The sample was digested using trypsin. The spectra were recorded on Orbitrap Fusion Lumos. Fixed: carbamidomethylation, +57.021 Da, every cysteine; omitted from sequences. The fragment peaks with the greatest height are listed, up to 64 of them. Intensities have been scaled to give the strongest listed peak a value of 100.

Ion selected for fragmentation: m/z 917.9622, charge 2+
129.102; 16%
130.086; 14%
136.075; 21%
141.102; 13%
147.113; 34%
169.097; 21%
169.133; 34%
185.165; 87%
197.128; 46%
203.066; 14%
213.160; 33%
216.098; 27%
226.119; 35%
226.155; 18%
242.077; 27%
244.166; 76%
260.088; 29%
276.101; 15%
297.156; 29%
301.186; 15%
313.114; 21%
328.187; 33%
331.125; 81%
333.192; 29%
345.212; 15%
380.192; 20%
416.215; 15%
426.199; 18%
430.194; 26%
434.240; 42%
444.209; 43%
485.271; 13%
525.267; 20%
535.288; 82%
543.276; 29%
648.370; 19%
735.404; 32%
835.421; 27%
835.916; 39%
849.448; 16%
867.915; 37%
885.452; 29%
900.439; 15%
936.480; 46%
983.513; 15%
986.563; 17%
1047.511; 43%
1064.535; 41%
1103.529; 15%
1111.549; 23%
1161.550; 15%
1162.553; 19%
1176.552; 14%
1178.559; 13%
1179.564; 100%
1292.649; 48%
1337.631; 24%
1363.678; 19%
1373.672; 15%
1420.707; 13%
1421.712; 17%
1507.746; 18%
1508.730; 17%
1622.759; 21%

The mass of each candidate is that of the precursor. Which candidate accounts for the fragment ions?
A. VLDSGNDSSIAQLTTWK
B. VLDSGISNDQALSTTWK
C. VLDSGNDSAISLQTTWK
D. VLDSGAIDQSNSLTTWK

Which one? D, VLDSGAIDQSNSLTTWK. The counts of b and y ions that match are 11 for A, 12 for B, 10 for C and 18 for D.

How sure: 0.99
Peak assignments: y1-H2O at 129.102, y1-NH3 at 130.086, y1 at 147.113, a2 at 185.165, internal DS at 203.066, b2 at 213.160, internal QS at 216.098, internal DSG-H2O at 242.077, internal DSG at 260.088, internal DQS-H2O at 313.114, b3 at 328.187, internal DQS at 331.125, y2 at 333.192, internal NSLT at 416.215, y3 at 434.240, internal IDQS at 444.209, b6-H2O at 525.267, y4 at 535.288, b6 at 543.276, y5 at 648.370, y6 at 735.404, y7 at 849.448, y8 at 936.480, y9-NH3 at 1047.511, y9 at 1064.535, y10-H2O at 1161.550, y10-H2O M+1 at 1162.553, y10 at 1179.564, y11 at 1292.649, y12 at 1363.678, y13 at 1420.707, y13 M+1 at 1421.712, y14 at 1507.746, y15 at 1622.759